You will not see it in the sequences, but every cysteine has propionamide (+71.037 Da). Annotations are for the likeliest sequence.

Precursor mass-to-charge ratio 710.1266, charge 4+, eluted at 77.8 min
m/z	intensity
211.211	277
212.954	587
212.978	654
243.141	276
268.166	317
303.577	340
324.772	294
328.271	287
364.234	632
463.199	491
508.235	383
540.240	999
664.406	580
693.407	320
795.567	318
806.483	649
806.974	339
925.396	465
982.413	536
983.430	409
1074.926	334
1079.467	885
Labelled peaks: {"268.166": "internal LPG", "364.234": "b3", "463.199": "y7^2+", "540.240": "y9^2+", "664.406": "b12^2+", "806.483": "b15^2+", "925.396": "y7", "982.413": "y8", "1079.467": "y9"}
ID: IIHLVDQKLPGLLGNFPGPFEEEM(+15.99)K
Confidence in the match: 90%
Close rivals: none in contention
Modifications: oxidation on M24
Intensity explained: 54%
Backbone bonds with an ion: 6 of 24
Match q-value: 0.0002
Taxon: Bos taurus

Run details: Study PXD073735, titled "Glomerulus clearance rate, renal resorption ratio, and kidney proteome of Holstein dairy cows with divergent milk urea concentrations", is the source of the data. Species sampled: Bos taurus. Cleaved with trypsin. Spectra from Q Exactive HF.